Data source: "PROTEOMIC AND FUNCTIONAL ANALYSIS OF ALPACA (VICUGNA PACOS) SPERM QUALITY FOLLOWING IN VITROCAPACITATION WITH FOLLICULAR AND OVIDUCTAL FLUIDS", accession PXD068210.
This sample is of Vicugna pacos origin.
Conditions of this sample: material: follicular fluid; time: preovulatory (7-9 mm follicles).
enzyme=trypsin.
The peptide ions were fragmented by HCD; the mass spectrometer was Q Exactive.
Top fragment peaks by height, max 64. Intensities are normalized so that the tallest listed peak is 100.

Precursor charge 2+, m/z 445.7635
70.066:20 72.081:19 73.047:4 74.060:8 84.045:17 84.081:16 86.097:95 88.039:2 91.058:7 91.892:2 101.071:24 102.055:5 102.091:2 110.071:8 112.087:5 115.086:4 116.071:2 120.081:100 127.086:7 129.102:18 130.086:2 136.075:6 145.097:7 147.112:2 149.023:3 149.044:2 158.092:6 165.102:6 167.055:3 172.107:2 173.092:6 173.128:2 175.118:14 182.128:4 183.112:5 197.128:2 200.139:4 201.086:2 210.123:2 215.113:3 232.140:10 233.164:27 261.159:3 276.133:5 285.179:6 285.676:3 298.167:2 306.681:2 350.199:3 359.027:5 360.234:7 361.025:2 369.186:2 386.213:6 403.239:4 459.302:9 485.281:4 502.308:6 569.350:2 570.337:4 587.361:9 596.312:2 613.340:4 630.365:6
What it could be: {"LFQVK(carb)GR": "leaning"}
Observed mass: 889.512 Da
Annotation: 72.081 imm(V), 84.045 imm(Q-NH3), 86.097 imm(L/I), 101.071 imm(Q), 112.087 imm(R-NH3), 120.081 imm(F), 158.092 y1-NH3, 175.118 y1, 215.113 y2-NH3, 232.140 y2, 233.164 a2, 261.159 b2, 276.133 internal FQ, 386.213 y3-NH3, 403.239 y3, 485.281 y4-NH3, 502.308 y4, 613.340 y5-NH3, 630.365 y5